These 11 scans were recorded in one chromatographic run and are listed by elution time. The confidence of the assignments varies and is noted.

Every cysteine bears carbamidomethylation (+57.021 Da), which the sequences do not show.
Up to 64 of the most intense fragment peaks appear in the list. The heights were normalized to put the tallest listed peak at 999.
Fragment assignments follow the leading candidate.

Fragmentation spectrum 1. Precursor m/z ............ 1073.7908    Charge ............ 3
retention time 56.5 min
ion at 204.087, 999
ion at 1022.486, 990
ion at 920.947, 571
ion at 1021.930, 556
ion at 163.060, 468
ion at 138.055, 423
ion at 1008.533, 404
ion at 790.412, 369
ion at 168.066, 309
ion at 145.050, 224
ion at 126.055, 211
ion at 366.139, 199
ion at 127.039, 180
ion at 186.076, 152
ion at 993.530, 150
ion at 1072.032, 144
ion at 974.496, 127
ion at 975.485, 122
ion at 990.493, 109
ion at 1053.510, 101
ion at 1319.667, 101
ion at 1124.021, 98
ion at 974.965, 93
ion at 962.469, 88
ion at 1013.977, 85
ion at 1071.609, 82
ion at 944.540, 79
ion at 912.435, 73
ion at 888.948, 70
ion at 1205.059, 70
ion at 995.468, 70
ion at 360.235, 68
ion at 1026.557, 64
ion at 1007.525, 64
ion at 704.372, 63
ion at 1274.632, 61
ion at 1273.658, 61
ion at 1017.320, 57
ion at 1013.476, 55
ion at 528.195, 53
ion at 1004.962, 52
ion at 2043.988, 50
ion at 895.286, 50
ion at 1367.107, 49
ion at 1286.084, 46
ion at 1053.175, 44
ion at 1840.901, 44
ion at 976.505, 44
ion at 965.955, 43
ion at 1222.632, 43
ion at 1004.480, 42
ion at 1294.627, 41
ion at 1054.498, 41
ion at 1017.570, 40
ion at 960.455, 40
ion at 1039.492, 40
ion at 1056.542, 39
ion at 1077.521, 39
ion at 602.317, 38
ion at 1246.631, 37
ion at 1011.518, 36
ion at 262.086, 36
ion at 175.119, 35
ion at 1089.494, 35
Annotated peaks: 360.235 is y(3), 704.372 is y(6), 1017.570 is y(9), 1246.631 is y(11), 790.412 is y(14)++, 262.086 is b(2), 138.055 is ox HexNAc fragment, 168.066 is ox HexNAc-2H2O, 186.076 is ox HexNAc-H2O, 204.087 is ox HexNAc, 366.139 is ox HexHexNAc, 528.195 is ox Hex2HexNAc, 920.947 is Y0++, 1022.486 is Y1++, 1124.021 is Y2++, 1205.059 is Y3++, 1286.084 is Y4++, 1367.107 is Y5++, 1840.901 is Y0, 2043.988 is Y1
Top hit: N(HexNAc2Hex6)M(ox)SFVNDLTVTQDGRK (very likely)
Modified residues: an N-glycan of composition HexNAc2Hex6 on N1 and oxidation on M2
Molecular formula: C128H211N25O68S
Theoretical neutral mass: 3218.3542 Da
Intensity explained: 50%
Protein: Adipocyte plasma membrane-associated protein (APMAP, Q9HDC9)
Position in protein: 196-211
Measured neutral mass: 3218.351 Da

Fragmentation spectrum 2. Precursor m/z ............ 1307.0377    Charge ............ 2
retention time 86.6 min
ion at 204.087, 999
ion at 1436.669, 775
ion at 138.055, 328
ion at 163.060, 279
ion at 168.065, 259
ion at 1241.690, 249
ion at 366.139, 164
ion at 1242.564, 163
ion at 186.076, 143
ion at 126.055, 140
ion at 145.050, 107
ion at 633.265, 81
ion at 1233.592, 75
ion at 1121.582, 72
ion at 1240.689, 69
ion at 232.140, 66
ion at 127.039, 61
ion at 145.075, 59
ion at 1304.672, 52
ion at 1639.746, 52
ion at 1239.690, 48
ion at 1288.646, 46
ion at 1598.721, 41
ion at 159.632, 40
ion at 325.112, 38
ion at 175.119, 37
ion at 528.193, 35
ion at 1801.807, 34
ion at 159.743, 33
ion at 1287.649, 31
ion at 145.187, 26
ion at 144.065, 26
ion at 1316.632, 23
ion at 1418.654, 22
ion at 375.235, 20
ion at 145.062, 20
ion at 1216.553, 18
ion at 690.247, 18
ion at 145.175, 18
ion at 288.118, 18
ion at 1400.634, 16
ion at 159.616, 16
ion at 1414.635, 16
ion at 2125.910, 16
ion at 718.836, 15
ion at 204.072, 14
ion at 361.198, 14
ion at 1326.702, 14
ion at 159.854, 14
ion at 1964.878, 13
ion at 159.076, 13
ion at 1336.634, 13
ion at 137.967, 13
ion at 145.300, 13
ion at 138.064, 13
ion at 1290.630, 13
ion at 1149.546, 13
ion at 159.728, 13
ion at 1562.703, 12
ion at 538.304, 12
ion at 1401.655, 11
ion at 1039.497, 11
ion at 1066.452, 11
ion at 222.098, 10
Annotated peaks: 175.119 is y(1), 375.235 is y(3), 159.076 is b(2), 288.118 is b(3), 138.055 is ox HexNAc fragment, 144.065 is ox HexNAc fragment, 168.065 is ox HexNAc-2H2O, 186.076 is ox HexNAc-H2O, 204.087 is ox HexNAc, 366.139 is ox HexHexNAc, 528.193 is ox Hex2HexNAc, 718.836 is Y1++, 1233.592 is Y0, 1436.669 is Y1, 1639.746 is Y2, 1801.807 is Y3, 2125.910 is Y5
Top hit: SAEFFN(HexNAc2Hex6)YTVR via the M+1 peak (very likely)
Modified residues: an N-glycan of composition HexNAc2Hex6 on N6
Molecular formula: C109H166N16O57
Theoretical neutral mass: 2611.0583 Da
Intensity explained: 59%
Protein: Multifunctional procollagen lysine hydroxylase and glycosyltransferase LH3 (PLOD3, O60568)
Position in protein: 58-67
Measured neutral mass: 2612.061 Da (M+1 peak)

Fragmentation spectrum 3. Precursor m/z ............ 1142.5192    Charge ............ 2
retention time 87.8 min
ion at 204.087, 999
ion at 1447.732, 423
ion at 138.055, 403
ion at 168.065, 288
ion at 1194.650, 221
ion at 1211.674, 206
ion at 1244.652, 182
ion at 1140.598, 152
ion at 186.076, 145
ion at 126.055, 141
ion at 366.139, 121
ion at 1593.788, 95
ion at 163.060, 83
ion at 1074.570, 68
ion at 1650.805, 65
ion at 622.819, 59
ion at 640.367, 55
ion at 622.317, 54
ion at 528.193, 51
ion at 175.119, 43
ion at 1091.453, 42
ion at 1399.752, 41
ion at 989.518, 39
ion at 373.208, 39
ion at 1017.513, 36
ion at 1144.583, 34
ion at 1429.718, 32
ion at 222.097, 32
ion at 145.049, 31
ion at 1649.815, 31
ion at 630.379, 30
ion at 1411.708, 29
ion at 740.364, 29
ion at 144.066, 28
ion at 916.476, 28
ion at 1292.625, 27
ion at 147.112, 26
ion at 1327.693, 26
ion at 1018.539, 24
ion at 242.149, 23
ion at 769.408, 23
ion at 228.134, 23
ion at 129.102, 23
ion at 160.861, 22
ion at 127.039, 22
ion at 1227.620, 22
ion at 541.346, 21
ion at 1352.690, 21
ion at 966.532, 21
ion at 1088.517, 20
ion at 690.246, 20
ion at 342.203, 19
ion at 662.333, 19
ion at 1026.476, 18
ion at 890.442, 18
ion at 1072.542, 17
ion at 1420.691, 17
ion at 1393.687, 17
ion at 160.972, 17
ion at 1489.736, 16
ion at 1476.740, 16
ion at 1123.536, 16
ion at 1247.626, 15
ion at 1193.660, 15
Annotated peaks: 147.112 is y(1), 373.208 is y(3), 640.367 is y(6), 769.408 is y(7), 916.476 is y(8), 228.134 is b(2), 129.102 is y(1)-H2O, 138.055 is ox HexNAc fragment, 144.066 is ox HexNAc fragment, 168.065 is ox HexNAc-2H2O, 186.076 is ox HexNAc-H2O, 204.087 is ox HexNAc, 366.139 is ox HexHexNAc, 528.193 is ox Hex2HexNAc, 1244.652 is Y0, 1447.732 is Y1, 1593.788 is Y1+Fuc, 1650.805 is Y2
Top hit: N(HexNAc2Hex3Fuc1)LTFEGPLPEK via the M+1 peak (very likely)
Modified residues: an N-glycan of composition HexNAc2Hex3Fuc1 on N1
Molecular formula: C97H155N15O47
Theoretical neutral mass: 2282.0200 Da
Intensity explained: 61%
Protein: Sialate O-acetylesterase (SIAE, Q9HAT2)
Position in protein: 401-411
Measured neutral mass: 2283.024 Da (M+1 peak)

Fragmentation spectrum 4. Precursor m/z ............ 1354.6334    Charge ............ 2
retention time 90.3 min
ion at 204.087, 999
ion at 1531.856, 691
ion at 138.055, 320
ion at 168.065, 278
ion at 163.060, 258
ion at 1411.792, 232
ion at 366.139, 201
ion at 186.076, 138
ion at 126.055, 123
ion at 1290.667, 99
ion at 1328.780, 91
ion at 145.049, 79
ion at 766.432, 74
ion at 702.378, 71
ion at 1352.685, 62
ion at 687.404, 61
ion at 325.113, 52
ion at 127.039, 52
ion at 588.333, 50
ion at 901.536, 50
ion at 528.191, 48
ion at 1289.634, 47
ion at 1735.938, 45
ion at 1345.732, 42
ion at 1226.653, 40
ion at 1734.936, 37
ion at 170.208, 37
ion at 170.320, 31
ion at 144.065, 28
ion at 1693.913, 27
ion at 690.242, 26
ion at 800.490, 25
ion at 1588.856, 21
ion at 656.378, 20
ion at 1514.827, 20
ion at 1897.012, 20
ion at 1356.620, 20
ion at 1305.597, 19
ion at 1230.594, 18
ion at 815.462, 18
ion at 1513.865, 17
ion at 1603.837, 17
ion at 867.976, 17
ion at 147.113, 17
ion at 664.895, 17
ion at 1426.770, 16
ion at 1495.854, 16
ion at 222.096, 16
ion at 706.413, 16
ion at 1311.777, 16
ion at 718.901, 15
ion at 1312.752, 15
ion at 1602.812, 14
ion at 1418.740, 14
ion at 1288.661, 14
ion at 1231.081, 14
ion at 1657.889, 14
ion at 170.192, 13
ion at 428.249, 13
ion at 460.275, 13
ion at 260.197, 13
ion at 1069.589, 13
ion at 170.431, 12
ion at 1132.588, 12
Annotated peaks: 147.113 is y(1), 260.197 is y(2), 460.275 is y(4), 588.333 is y(5), 687.404 is y(6), 800.490 is y(7), 901.536 is y(8), 428.249 is b(4), 1069.589 is b(10), 138.055 is ox HexNAc fragment, 144.065 is ox HexNAc fragment, 168.065 is ox HexNAc-2H2O, 186.076 is ox HexNAc-H2O, 204.087 is ox HexNAc, 366.139 is ox HexHexNAc, 528.191 is ox Hex2HexNAc, 664.895 is Y0++, 766.432 is Y1++, 867.976 is Y2++, 1328.780 is Y0, 1531.856 is Y1, 1734.936 is Y2, 1735.938 is Y2 M+1
Top hit: ISN(HexNAc2Hex6)LTIVQAEIK via the M+1 peak (very likely)
Modified residues: an N-glycan of composition HexNAc2Hex6 on N3
Molecular formula: C111H191N17O59
Theoretical neutral mass: 2706.2468 Da
Intensity explained: 66%
Protein: Inhibitor of nuclear factor kappa-B kinase-interacting protein (IKBIP, Q70UQ0)
Position in protein: 326-337
Measured neutral mass: 2707.252 Da (M+1 peak)

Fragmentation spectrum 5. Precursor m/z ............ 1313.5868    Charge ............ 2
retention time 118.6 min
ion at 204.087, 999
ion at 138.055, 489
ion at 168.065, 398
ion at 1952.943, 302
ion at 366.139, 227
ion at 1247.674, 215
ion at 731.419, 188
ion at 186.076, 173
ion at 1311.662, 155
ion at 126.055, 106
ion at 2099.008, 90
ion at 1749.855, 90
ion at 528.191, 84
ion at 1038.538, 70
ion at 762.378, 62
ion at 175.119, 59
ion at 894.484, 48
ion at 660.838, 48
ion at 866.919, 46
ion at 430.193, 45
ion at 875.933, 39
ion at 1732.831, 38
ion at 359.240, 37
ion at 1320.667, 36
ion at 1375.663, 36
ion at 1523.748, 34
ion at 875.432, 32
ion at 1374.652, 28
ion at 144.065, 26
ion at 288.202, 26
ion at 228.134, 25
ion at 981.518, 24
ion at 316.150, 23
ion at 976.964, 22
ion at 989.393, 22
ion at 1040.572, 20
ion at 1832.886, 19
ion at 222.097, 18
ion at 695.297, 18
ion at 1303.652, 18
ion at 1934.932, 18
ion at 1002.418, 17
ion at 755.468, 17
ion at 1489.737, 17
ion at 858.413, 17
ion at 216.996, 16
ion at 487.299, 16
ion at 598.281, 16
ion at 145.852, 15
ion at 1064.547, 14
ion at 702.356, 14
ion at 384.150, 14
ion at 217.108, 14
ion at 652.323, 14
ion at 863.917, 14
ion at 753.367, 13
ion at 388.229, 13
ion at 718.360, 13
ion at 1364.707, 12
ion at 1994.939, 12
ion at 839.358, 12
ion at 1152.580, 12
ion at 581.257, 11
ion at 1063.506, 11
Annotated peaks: 175.119 is y(1), 288.202 is y(2), 359.240 is y(3), 487.299 is y(4), 731.419 is y(6), 894.484 is y(7), 981.518 is y(8), 1038.538 is y(9), 1152.580 is y(10), 1320.667 is y(12), 660.838 is y(12)++, 316.150 is b(3), 430.193 is b(4), 598.281 is b(6), 1303.652 is y(12)-NH3, 652.323 is y(12)-NH3++, 581.257 is b(6)-NH3, 695.297 is b(7)-NH3, 839.358 is b(9)-NH3, 1002.418 is b(10)-NH3, 138.055 is ox HexNAc fragment, 144.065 is ox HexNAc fragment, 168.065 is ox HexNAc-2H2O, 186.076 is ox HexNAc-H2O, 204.087 is ox HexNAc, 366.139 is ox HexHexNAc, 528.191 is ox Hex2HexNAc, 875.432 is Y0++, 976.964 is Y1++, 1749.855 is Y0, 1952.943 is Y1, 2099.008 is Y1+Fuc, 228.134 is int(LN), 875.933 is Y0++ M+1
Top hit: SDLNPAN(HexNAc2Hex2Fuc1)GSYPFQALR (very likely)
Modified residues: an N-glycan of composition HexNAc2Hex2Fuc1 on N7
Molecular formula: C111H172N24O49
Theoretical neutral mass: 2625.1705 Da
Intensity explained: 78%
Protein: Putative phospholipase B-like 2 (PLBD2, Q8NHP8)
Position in protein: 509-524
Measured neutral mass: 2625.159 Da

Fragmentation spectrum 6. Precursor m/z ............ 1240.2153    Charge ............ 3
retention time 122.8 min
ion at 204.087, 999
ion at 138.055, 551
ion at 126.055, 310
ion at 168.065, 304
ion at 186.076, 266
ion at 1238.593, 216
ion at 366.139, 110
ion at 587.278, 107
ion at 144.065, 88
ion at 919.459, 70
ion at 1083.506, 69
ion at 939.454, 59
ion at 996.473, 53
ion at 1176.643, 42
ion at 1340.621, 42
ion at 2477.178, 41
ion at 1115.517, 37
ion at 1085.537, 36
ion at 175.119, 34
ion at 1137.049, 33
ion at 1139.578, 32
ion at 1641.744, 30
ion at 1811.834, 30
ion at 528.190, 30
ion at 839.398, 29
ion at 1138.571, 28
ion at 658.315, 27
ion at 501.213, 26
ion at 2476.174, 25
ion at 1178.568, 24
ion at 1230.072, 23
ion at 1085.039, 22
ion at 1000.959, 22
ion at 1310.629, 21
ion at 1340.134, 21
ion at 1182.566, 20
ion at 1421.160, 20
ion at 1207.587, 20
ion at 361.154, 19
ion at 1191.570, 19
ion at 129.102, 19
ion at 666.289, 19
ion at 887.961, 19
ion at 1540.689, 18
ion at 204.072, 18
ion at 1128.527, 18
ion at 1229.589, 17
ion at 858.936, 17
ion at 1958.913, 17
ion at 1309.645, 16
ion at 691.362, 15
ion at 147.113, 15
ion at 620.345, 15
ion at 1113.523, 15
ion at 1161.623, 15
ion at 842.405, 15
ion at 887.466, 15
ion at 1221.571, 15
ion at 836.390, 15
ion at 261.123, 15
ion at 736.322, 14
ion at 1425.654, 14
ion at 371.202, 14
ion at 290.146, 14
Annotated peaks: 147.113 is y(1), 371.202 is y(3), 736.322 is y(6), 1221.571 is y(11), 620.345 is b(5), 129.102 is y(1)-H2O, 138.055 is ox HexNAc fragment, 144.065 is ox HexNAc fragment, 168.065 is ox HexNAc-2H2O, 186.076 is ox HexNAc-H2O, 204.087 is ox HexNAc, 366.139 is ox HexHexNAc, 528.190 is ox Hex2HexNAc, 1137.049 is Y0++, 1238.593 is Y1++, 1340.134 is Y2++, 1421.160 is Y3++, 2476.174 is Y1, 261.123 is int(PY), 361.154 is int(M(ox)VN), 2477.178 is Y1 M+1
Top hit: VFPYISVM(ox)VNN(HexNAc4Hex3Fuc1)GSLSYDHSK via the M+1 peak (very likely)
Modified residues: oxidation on M8 and an N-glycan of composition HexNAc4Hex3Fuc1 on N11
Molecular formula: C158H245N29O71S
Theoretical neutral mass: 3716.6173 Da
Intensity explained: 65%
Protein: Vesicular integral-membrane protein VIP36 (LMAN2, Q12907)
Position in protein: 173-192
Measured neutral mass: 3717.624 Da (M+1 peak)

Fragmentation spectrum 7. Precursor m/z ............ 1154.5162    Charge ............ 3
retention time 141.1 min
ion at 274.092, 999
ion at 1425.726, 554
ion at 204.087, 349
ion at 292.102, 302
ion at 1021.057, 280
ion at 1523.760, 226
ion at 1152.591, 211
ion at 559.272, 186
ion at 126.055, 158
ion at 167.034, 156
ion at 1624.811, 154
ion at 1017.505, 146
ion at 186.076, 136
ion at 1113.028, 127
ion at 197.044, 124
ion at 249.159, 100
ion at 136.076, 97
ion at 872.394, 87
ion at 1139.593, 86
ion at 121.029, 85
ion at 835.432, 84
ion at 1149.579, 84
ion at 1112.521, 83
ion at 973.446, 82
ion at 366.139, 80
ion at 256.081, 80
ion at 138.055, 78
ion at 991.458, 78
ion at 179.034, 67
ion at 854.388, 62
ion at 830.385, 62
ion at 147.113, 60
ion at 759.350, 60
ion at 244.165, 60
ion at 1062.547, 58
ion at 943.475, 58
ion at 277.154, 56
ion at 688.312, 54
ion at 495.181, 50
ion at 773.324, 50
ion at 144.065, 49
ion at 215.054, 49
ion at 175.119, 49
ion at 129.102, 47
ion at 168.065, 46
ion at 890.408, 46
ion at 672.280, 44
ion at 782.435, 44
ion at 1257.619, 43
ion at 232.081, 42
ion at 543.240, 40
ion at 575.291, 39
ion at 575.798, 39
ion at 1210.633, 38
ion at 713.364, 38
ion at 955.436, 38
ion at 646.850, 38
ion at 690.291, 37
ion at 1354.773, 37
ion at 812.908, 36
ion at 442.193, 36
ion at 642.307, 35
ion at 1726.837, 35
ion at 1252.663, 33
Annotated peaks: 147.113 is y(1), 559.272 is y(5), 688.312 is y(6), 759.350 is y(7), 830.385 is y(8), 943.475 is y(9), 1139.593 is y(11), 1210.633 is y(12), 1523.760 is y(15), 1624.811 is y(16), 812.908 is y(16)++, 690.291 is b(7), 890.408 is b(9), 991.458 is b(10), 129.102 is y(1)-H2O, 442.193 is b(5)-H2O, 543.240 is b(6)-H2O, 672.280 is b(7)-H2O, 773.324 is b(8)-H2O, 872.394 is b(9)-H2O, 973.446 is b(10)-H2O, 138.055 is ox HexNAc fragment, 144.065 is ox HexNAc fragment, 168.065 is ox HexNAc-2H2O, 186.076 is ox HexNAc-H2O, 204.087 is ox HexNAc, 274.092 is ox NeuAc-H2O, 292.102 is ox NeuAc, 366.139 is ox HexHexNAc, 1257.619 is Y0++
Top hit: TETGATETVTPSEAPVLAAEPEADK and O-linked sugar of composition HexNAc1Hex1NeuAc2 (+947.323 Da), position not fixed by the fragments (very likely)
Measured neutral mass: 3460.527 Da

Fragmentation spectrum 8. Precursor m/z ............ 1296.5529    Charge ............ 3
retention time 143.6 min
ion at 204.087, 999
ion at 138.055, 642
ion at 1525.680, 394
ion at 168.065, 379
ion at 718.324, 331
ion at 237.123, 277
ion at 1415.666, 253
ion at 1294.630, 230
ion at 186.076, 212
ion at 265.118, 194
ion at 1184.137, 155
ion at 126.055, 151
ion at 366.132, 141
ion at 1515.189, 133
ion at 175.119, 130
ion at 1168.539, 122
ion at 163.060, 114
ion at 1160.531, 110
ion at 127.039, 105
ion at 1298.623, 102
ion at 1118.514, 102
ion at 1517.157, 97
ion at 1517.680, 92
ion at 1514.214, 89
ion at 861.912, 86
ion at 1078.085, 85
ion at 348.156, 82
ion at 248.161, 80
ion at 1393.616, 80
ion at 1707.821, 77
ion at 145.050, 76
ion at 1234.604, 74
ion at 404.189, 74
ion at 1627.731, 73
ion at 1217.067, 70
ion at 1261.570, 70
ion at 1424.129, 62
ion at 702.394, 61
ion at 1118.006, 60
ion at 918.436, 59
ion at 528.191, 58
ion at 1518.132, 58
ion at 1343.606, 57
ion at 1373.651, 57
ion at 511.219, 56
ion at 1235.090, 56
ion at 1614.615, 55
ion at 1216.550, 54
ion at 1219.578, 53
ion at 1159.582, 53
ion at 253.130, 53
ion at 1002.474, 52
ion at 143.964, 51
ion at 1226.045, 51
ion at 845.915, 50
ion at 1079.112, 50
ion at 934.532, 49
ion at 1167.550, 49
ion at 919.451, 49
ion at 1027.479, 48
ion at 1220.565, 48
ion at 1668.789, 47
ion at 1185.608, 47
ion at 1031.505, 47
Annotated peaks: none made
Top hit: unidentified
Measured neutral mass: 3886.637 Da

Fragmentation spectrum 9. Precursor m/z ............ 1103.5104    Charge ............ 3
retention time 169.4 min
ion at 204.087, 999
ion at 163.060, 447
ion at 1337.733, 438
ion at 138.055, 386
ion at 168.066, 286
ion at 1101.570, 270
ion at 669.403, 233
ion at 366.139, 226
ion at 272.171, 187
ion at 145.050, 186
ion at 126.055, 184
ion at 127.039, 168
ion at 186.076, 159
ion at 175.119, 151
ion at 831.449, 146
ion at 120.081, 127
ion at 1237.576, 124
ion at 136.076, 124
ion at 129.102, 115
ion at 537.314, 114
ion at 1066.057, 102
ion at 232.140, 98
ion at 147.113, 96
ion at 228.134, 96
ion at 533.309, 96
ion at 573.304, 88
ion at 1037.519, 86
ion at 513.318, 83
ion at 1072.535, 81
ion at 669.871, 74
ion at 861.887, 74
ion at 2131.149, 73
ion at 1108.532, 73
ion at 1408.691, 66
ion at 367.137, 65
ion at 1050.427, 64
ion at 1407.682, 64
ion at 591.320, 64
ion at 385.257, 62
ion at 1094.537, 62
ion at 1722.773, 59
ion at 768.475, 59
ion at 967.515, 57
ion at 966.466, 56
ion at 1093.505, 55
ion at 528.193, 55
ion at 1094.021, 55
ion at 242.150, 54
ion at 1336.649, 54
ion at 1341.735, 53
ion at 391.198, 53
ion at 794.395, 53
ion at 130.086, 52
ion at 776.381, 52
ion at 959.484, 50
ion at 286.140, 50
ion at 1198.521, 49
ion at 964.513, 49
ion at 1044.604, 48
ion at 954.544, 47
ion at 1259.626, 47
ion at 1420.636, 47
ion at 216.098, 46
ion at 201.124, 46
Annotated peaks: 175.119 is y(1), 272.171 is y(2), 385.257 is y(3), 513.318 is y(4), 669.403 is y(6), 768.475 is y(7), 954.544 is y(8), 1337.733 is y(12), 228.134 is b(2), 391.198 is b(3), 591.320 is b(5), 1259.626 is b(11), 573.304 is b(5)-H2O, 138.055 is ox HexNAc fragment, 168.066 is ox HexNAc-2H2O, 186.076 is ox HexNAc-H2O, 204.087 is ox HexNAc, 366.139 is ox HexHexNAc, 528.193 is ox Hex2HexNAc, 964.513 is Y0++, 1066.057 is Y1++, 201.124 is int(SL), 242.150 is int(QL), 136.076 is imm(Y)
Top hit: LN(HexNAc2Hex6)YSLPTGQWVGVQLPR via the M+2 peak (very likely)
Modified residues: an N-glycan of composition HexNAc2Hex6 on N2
Molecular formula: C141H224N26O64
Theoretical neutral mass: 3305.5073 Da
Intensity explained: 52%
Protein: Tenascin (TNC, P24821)
Position in protein: 1017-1033
Measured neutral mass: 3307.509 Da (M+2 peak)

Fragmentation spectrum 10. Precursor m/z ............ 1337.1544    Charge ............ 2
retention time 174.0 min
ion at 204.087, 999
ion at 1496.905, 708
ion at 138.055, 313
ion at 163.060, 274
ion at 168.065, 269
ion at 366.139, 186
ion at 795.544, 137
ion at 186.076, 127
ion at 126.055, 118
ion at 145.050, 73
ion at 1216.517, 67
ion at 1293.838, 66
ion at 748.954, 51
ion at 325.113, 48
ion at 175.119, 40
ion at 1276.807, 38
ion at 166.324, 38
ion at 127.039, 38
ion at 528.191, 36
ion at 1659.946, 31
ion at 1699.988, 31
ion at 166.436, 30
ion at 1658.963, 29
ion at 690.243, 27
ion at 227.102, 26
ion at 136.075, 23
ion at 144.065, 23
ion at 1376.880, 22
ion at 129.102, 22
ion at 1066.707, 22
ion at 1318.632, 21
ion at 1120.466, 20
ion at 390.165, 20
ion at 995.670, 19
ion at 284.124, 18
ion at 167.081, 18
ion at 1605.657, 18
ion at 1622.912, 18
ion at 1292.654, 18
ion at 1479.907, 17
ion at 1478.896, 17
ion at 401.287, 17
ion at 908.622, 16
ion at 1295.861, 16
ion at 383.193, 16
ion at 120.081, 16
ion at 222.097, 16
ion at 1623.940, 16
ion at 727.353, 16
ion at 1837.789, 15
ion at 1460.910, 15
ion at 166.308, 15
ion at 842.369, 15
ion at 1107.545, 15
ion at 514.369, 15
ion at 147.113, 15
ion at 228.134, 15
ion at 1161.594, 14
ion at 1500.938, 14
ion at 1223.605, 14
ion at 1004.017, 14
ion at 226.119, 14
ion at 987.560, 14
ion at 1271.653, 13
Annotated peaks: 175.119 is y(1), 401.287 is y(3), 514.369 is y(4), 795.544 is y(7), 908.622 is y(8), 995.670 is y(9), 1066.707 is y(10), 228.134 is b(2), 138.055 is ox HexNAc fragment, 144.065 is ox HexNAc fragment, 168.065 is ox HexNAc-2H2O, 186.076 is ox HexNAc-H2O, 204.087 is ox HexNAc, 366.139 is ox HexHexNAc, 528.191 is ox Hex2HexNAc, 748.954 is Y1++, 1293.838 is Y0, 1496.905 is Y1, 1699.988 is Y2
Top hit: LN(HexNAc2Hex6)ASLPALLLIR via the M+1 peak (very likely)
Modified residues: an N-glycan of composition HexNAc2Hex6 on N2
Molecular formula: C112H194N18O55
Theoretical neutral mass: 2671.2937 Da
Intensity explained: 69%
Protein: V-type proton ATPase subunit S1 (ATP6AP1, Q15904)
Position in protein: 169-180
Measured neutral mass: 2672.294 Da (M+1 peak)

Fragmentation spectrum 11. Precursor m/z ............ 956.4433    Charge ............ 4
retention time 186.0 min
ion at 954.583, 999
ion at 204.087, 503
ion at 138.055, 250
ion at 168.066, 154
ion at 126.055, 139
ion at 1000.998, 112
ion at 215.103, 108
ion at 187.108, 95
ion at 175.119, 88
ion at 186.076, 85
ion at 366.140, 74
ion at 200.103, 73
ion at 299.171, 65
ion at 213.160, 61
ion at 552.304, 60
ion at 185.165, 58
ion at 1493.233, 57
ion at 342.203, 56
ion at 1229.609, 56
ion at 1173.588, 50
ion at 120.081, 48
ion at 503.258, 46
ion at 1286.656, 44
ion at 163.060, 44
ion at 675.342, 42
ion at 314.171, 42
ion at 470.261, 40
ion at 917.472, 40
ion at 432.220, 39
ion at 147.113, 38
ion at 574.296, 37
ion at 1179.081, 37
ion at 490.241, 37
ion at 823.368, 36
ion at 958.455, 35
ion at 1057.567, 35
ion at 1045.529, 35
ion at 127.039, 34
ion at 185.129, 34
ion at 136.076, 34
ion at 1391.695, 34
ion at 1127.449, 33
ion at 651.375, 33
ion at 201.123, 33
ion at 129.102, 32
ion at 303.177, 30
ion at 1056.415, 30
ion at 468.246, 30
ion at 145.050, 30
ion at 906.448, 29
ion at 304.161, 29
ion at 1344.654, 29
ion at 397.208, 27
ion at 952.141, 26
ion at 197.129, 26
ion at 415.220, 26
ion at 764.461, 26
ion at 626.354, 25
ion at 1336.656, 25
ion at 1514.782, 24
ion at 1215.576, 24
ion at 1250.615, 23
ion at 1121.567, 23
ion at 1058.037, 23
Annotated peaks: 147.113 is y(1), 552.304 is y(4), 651.375 is y(5), 764.461 is y(6), 215.103 is b(2), 314.171 is b(3), 415.220 is b(4), 129.102 is y(1)-H2O, 397.208 is b(4)-H2O, 468.246 is b(5)-H2O, 187.108 is a(2), 138.055 is ox HexNAc fragment, 168.066 is ox HexNAc-2H2O, 186.076 is ox HexNAc-H2O, 204.087 is ox HexNAc, 366.140 is ox HexHexNAc, 1391.695 is Y0++, 1493.233 is Y1++, 200.103 is int(AAG), 136.076 is imm(Y)
Top hit: DVVTAAGDM(ox)LKDNATEEEILVYLEK with an N-glycan of about 1038 Da, composition not settled, taking the precursor as the M+2 isotope peak (very likely)
Measured neutral mass: 3821.744 Da

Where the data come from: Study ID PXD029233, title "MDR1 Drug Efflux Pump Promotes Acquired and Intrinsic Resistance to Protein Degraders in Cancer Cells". The specimen is from Homo sapiens. Sample conditions: strain: SUM159; material: cancer cells; resistance: MZ1-resistant; extract: total proteome. Peptides were produced with trypsin as the protease. Fragment ions were generated by HCD.